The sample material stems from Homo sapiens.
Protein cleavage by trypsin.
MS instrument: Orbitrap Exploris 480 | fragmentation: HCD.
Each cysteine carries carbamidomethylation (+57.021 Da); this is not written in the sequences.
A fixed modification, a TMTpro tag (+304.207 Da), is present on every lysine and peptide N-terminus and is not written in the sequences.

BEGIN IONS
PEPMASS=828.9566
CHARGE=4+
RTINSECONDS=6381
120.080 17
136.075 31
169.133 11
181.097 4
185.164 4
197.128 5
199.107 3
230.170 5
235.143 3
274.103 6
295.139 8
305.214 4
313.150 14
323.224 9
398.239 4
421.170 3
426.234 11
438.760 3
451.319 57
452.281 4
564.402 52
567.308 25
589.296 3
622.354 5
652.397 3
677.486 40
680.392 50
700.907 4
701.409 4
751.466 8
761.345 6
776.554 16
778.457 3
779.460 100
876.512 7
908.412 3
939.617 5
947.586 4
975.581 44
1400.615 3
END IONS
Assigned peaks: 120.08 -> imm F, 136.08 -> imm Y, 169.13 -> VP-28 internal, 181.10 -> PT-18 internal, 197.13 -> VP internal, 199.11 -> PT internal, 274.10 -> TGD internal, 295.14 -> PTN-18 internal, 305.21 -> intact tag, 313.15 -> PTN internal, 421.17 -> FTGD internal, 426.23 -> PTNL internal, 451.32 -> y(1), 452.28 -> b(1), 564.40 -> y(2), 567.31 -> b(2), 589.30 -> PTNLY internal, 622.35 -> PVPTNL internal, 652.40 -> a(3), 677.49 -> y(3), 680.39 -> b(3), 751.47 -> a(4), 776.55 -> y(4), 779.46 -> b(4), 876.51 -> b(5), 939.62 -> y(5), 947.59 -> a(6), 975.58 -> b(6)
Best hit: FDLVPVPTNLYGDFFTGDAYVILK, probability 90%
Monoisotopic mass: 3311.7979 Da | Matched intensity: 91% | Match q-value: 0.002 | Organism: Homo sapiens | Residues whose order the peaks leave open: P7-A19